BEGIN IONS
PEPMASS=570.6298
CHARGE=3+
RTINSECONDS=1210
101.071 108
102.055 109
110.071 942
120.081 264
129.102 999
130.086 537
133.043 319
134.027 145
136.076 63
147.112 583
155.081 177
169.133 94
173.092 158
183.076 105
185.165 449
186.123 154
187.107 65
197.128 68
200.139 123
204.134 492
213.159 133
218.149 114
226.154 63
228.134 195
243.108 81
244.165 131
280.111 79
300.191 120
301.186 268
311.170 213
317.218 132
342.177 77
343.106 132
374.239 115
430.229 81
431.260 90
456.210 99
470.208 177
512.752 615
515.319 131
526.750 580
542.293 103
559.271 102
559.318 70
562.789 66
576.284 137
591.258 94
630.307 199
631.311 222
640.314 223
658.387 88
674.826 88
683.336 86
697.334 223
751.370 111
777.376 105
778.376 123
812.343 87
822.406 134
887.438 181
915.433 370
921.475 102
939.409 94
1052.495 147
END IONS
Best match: IVQREC[Carbamidomethyl]EHVQNLGK (0.99)
PTMs: carbamidomethylation on C6 | Chemical formula: C71H120N24O23S | Monoisotopic mass: 1708.8679 Da | Error: -0.2 ppm | Protein's organism: Equus caballus | Order not fixed by the main ion series: I1-V2, Q3-E7
Annotation: 101.071 = imm Q, 102.055 = imm E, 110.071 = imm H, 129.102 = y1-18, 130.086 = y1-17, 133.043 = imm C(cam), 147.112 = y1, 185.165 = a2, 186.123 = y2-18, 187.107 = y2-17, 200.139 = int(VQ-28), 204.134 = y2, 213.159 = b2, 228.134 = int(VQ), 243.108 = int(QN), 300.191 = y3-17, 317.218 = y3, 342.177 = int(VQN), 431.260 = y4, 526.750 = b8^2+, 542.293 = y5-17, 559.318 = y5, 576.284 = b9^2+, 631.311 = b10-18^2+, 640.314 = b10^2+, 658.387 = y6, 697.334 = b11^2+, 887.438 = a7, 915.433 = b7, 1052.495 = b8
Likely co-fragmented peptide: EAC[Carbamidomethyl]FAEEGPK/2 at m/z 569.25, with 244.165 = y2, 301.186 = y3, 430.229 = y4, 559.271 = y5, 630.307 = y6, 777.376 = y7

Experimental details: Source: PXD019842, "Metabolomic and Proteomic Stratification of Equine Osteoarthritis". Species of origin: Equus caballus. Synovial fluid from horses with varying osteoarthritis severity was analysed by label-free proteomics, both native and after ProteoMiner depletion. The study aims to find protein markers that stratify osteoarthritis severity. The sample: material: synovial fluid; extract: ProteoMiner depleted. Peptides were generated by digestion with trypsin. Tandem mass spectra were obtained on Q Exactive.